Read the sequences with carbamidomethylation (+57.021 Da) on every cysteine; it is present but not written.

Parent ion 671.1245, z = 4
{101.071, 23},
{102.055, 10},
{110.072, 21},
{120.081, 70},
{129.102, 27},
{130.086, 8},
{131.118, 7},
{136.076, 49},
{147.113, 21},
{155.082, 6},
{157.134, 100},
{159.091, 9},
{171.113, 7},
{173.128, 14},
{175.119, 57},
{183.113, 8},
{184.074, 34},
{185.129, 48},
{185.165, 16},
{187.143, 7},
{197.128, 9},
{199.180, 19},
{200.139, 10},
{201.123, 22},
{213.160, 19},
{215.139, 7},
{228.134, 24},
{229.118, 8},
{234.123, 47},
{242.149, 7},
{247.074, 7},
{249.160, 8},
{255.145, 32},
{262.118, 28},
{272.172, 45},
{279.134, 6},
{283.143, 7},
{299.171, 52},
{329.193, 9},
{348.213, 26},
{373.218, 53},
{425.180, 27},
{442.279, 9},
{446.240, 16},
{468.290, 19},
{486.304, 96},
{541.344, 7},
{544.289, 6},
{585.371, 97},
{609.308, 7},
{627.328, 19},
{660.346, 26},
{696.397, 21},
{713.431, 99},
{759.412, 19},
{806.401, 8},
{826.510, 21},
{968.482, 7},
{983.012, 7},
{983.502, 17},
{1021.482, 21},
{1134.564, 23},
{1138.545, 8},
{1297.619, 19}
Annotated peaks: 175.119 -> y1; 272.172 -> y2; 373.218 -> y3; 486.304 -> y4; 585.371 -> y5; 713.431 -> y6; 826.510 -> y7; 185.129 -> b2; 299.171 -> b3; 446.240 -> b4; 609.308 -> b5; 255.145 -> y2-NH3; 468.290 -> y4-H2O; 696.397 -> y6-NH3; 348.213 -> y6-H2O²⁺; 157.134 -> a2; 173.128 -> int(SL-CO); 183.113 -> int(SL-H2O); 185.165 -> int(VL-CO); 187.143 -> int(LT-CO); 197.128 -> int(LT-H2O); 200.139 -> int(IN-CO); 201.123 -> int(SL); 213.160 -> int(VL); 215.139 -> int(LT); 228.134 -> int(IN); 229.118 -> int(DL); 234.123 -> int(NF-CO); 242.149 -> int(LQ); 262.118 -> int(NF); 425.180 -> int(NFY); 101.071 -> immonium Q; 102.055 -> immonium E; 110.072 -> immonium H; 120.081 -> immonium F; 136.076 -> immonium Y
Likeliest peptide: AINFYLEQHPSLLTDLLQVLTPR
Match probability: 0.99
Other possibilities: none found
Mods: none
Elemental formula: C124H197N31O35
Mass error: +3.7 ppm
Bond coverage: 11 of 22
Protein match: Clathrin heavy chain (NCU02510, Q7SHV2)
Organism: Neurospora crassa
Neutral mass: 2680.469 Da
Order not fixed by the main ion series: A1-I2, L6-L16

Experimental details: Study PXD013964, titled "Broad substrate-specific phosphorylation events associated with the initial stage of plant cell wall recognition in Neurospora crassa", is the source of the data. Origin (species): Neurospora crassa. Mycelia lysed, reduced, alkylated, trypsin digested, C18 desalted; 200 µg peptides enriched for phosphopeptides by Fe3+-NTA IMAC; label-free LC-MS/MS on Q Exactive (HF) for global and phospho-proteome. The peptides come from proteins digested with trypsin.